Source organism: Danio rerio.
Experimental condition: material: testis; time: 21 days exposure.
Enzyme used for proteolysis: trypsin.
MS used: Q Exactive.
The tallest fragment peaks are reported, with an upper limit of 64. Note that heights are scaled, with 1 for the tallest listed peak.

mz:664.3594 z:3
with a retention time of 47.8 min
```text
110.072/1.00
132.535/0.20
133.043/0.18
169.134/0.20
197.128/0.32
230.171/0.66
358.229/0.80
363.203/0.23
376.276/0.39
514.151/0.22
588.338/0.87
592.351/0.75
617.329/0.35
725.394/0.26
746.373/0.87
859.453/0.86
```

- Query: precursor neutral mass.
  1990.056 Da [(m/z − 1.00728) × 3].

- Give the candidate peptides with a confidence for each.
  (tmt)-QMQELPVALC(cam)SEK(tmt)
Posterior probability: 0.99
Other possibilities: none

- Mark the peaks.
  [(376.28, "y1"), (592.35, "y3"), (358.23, "b1"), (617.33, "b3"), (746.37, "b4"), (859.45, "b5"), (169.13, "PV-CO internal"), (197.13, "PV internal"), (133.04, "Imm-C(cam)"), (230.17, "whole tag")]

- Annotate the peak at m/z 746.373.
  m/z 746.373 is b4: the first 4 residues (QMQE), charge 1+.

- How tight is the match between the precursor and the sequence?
  The expected m/z is 664.3617, making the error -3.5 ppm.

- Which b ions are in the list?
  b1, b3, b4 and b5.

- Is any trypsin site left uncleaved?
  Zero missed sites.